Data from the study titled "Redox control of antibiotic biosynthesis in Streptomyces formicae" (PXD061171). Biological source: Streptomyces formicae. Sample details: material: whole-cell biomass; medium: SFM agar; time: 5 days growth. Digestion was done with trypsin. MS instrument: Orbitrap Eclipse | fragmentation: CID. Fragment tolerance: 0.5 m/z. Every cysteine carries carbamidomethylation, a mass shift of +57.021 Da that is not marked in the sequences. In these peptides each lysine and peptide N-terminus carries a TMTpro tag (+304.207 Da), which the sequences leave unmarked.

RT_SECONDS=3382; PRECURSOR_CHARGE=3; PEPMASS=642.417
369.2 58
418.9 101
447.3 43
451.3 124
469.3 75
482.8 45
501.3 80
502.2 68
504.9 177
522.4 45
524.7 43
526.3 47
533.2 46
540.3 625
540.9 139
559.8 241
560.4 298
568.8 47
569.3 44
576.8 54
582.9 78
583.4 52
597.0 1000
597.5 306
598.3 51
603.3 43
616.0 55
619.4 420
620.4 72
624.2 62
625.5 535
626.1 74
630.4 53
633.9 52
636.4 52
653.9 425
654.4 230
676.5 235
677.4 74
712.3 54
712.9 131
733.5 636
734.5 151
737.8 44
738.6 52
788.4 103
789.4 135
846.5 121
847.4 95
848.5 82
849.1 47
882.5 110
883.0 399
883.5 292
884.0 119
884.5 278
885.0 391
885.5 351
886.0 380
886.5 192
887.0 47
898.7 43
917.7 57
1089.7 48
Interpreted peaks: 451.3 = y1 +K | 522.4 = y2 +A | 619.4 = y3 +P | 676.5 = y4 +G | 733.5 = y5 +G | 846.5 = y6 +I | 917.7 = y7 +A | 1089.7 = y9 +TA | 418.9 = b2^2 +KV | 469.3 = b3^2 +T | 504.9 = b4^2 +A | 540.3 = b5^2 +A | 597.0 = b6^2 +I | 625.5 = b7^2 +G | 653.9 = b8^2 +G | 620.4 = y3 iso1 | 677.4 = y4 iso1 | 734.5 = y5 iso1
Top candidate: KVTAAIGGPAK (99%)
PTMs: only the fixed ones | Chemical formula: C69[13C]21H156N16[15N]6O22 | Bonds covered: 9 of 10 | From protein: Vitamin B12 ABC transporter, B12-binding component BtuF (KY5_3634, A0A291QAK3)